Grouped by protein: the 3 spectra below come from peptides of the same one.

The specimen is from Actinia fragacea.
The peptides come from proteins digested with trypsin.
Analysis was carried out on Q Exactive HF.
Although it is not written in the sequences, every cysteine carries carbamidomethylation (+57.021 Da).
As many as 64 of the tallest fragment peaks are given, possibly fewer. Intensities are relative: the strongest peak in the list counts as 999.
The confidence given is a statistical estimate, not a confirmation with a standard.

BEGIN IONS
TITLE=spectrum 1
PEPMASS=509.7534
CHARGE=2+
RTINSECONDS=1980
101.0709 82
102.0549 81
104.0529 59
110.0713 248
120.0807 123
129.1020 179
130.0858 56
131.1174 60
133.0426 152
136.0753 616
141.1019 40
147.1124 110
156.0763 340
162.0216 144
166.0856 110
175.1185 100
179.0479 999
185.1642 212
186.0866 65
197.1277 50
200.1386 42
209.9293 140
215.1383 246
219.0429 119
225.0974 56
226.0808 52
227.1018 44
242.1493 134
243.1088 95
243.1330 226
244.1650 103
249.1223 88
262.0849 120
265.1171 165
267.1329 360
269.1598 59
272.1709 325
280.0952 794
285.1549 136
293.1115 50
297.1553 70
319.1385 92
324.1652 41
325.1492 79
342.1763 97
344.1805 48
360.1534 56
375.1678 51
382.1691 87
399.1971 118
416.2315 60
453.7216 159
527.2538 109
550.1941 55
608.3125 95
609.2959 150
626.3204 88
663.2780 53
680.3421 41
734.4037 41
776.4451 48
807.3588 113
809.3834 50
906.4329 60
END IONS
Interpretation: QNVGQVITC
Match confidence: confident, 99%
Close rivals: none
Peak labels:
101.0709: a1
133.0426: imm C(cam)
179.0479: y1
225.0974: b2-H2O
226.0808: b2-NH3
243.1088: b2
262.0849: y2-H2O
280.0952: y2
285.1549: VGQ internal
324.1652: b3-H2O
325.1492: b3-NH3
342.1763: b3
375.1678: y3-H2O
382.1691: b4-NH3
399.1971: b4
527.2538: b5
608.3125: b6-H2O
609.2959: b6-NH3
626.3204: b6

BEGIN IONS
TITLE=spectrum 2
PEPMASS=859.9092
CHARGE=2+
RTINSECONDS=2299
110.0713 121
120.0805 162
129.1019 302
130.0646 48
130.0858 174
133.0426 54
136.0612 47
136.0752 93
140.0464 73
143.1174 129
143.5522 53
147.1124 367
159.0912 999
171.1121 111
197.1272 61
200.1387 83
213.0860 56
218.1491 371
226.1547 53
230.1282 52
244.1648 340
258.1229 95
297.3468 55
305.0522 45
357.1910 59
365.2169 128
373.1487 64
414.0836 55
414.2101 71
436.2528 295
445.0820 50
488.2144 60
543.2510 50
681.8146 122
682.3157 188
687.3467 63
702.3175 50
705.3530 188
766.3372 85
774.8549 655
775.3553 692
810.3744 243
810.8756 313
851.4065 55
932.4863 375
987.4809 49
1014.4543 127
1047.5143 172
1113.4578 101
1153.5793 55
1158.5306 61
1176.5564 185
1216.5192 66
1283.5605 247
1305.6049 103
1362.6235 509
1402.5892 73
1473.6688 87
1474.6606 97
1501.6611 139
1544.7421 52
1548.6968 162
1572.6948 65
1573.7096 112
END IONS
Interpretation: VAWGEEDARPGDAFAK
Match confidence: confident, 99%
Close rivals: none
Peak labels:
120.0805: imm F
129.1019: y1-H2O
130.0858: y1-NH3
143.1174: a2
147.1124: y1
159.0912: imm W
171.1121: b2
200.1387: y2-H2O
218.1491: y2
230.1282: AW-CO internal
258.1229: AW internal
357.1910: b3
365.2169: y3
373.1487: WGE internal
414.2101: b4
436.2528: y4
488.2144: PGDAF internal
543.2510: b5
681.8146: y13 2+
682.3157: y13 2+ iso1
687.3467: y7-H2O
705.3530: y7
766.3372: y14-NH3 2+
774.8549: y14 2+
775.3553: y14 2+ iso1
810.3744: y15 2+
810.8756: y15 2+ iso1
932.4863: y9
1014.4543: b9
1047.5143: y10
1176.5564: y11
1283.5605: b12
1305.6049: y12
1362.6235: y13
1473.6688: a14
1474.6606: a14 iso1
1501.6611: b14
1548.6968: y14
1572.6948: b15
1573.7096: b15 iso1

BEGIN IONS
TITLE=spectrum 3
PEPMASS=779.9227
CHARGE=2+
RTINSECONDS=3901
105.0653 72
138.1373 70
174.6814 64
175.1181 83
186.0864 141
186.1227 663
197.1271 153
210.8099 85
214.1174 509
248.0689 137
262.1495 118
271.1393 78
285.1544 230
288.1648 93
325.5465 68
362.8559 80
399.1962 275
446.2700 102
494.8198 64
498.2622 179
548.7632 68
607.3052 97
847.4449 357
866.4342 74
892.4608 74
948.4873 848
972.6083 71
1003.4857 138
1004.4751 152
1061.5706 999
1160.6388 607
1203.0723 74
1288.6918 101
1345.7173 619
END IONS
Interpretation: NVGQVITCLQALSR
Match confidence: confident, 99%
Close rivals: none
Peak labels:
175.1181: y1
186.0864: GQ internal
186.1227: a2
214.1174: b2
262.1495: y2
271.1393: b3
285.1544: VGQ internal
399.1962: b4
446.2700: y4
498.2622: b5
847.4449: y7
948.4873: y8
1061.5706: y9
1160.6388: y10
1288.6918: y11
1345.7173: y12

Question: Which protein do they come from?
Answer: Myophilin-like isoform X1 (LOC116302598, A0A6P8IMJ4, Actinia tenebrosa).

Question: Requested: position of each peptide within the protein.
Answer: VAWGEEDARPGDAFAK (42-57), QNVGQVITC (120-128), NVGQVITCLQALSR (121-134).

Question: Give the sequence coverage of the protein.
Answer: 18% of the sequence (31 out of 171 residues).